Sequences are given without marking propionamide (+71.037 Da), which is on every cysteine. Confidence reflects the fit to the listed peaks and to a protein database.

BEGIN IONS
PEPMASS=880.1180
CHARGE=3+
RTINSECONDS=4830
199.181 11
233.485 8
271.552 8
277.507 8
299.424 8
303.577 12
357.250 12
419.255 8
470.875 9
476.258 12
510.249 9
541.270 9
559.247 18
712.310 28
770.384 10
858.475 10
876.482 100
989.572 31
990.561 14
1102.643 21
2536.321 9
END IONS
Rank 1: ESVNFLESQQNM(ox)LLIPTSFSPLK, 0.60
Precursor neutral mass: 2637.332 Da
Annotation:
* 357.250 = y3
* 559.247 = b5-H2O
* 858.475 = y8-H2O
* 876.482 = y8
* 989.572 = y9
* 1102.643 = y10

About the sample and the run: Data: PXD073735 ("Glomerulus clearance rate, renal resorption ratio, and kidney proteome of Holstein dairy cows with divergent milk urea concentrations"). In terms of species, the sample is from Bos taurus. Conditions of this sample: strain: German Holstein; material: kidney cortex and medulla; medium: total mixed ration, 15% crude protein. Peptides were produced with trypsin as the protease. Which instrument? Q Exactive HF.